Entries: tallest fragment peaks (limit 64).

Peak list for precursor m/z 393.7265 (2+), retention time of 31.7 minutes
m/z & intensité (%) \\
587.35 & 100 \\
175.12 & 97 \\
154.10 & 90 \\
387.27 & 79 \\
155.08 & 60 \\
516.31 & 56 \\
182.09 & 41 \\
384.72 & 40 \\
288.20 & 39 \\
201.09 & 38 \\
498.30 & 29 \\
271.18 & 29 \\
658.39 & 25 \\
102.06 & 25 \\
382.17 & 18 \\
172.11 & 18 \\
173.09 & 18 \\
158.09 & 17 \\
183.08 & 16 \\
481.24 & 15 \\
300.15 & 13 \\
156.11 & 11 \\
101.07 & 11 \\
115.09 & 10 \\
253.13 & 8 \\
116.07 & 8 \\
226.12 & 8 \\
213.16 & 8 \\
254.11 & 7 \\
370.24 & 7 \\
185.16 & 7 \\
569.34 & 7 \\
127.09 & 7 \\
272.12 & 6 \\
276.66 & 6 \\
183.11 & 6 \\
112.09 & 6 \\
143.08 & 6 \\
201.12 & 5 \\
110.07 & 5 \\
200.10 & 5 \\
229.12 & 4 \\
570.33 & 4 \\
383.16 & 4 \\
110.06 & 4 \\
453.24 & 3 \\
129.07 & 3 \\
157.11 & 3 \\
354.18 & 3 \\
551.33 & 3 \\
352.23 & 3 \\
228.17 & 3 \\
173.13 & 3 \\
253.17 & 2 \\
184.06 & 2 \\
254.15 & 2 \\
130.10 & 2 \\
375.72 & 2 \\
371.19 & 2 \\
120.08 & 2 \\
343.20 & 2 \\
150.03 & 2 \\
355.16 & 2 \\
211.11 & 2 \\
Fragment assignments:
175.12,y1
288.20,y2
387.27,y3
516.31,y4
587.35,y5
658.39,y6
200.10,b2
157.11,y1-H2O
158.09,y1-NH3
271.18,y2-NH3
370.24,y3-NH3
498.30,y4-H2O
569.34,y5-H2O
182.09,b2-H2O
183.08,b2-NH3
253.13,b3-H2O
254.11,b3-NH3
382.17,b4-H2O
383.16,b4-NH3
481.24,b5-H2O
101.07,a1
172.11,a2
384.72,prec-H2O²⁺
115.09,int(AA-CO)
143.08,int(AA)
173.09,int(AE-CO)
185.16,int(VL-CO)
201.09,int(AE)
201.12,int(EV-CO)
211.11,int(EV-H2O)
213.16,int(VL)
229.12,int(EV)
272.12,int(AAE)
300.15,int(AEV)
371.19,int(AAEV)
102.06,imm E
112.09,imm R-NH3
What it could be:
- QAAEVLR (prob. 99%)
Modifications: none
Chemical formula: C33H59N11O11
Mass error: -1.4 ppm
Matched intensity: 77%
Bond coverage: 6 of 6
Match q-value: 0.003
Termini: one end was not made by the enzyme

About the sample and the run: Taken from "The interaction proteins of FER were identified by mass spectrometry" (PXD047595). Taxonomy: Arabidopsis thaliana. Immunoprecipitation-mass spectrometry was used to identify proteins interacting with the receptor-like kinase FERONIA in Arabidopsis, using FER-GFP transgenic plants. A control pull-down was compared with FER-GFP pull-downs at 0 h and 6 h. Sample conditions: genotype: FER-GFP transgenic; treatment: FER-GFP pull-down. Peptides were produced with trypsin as the protease. Setup: Q Exactive Plus, HCD.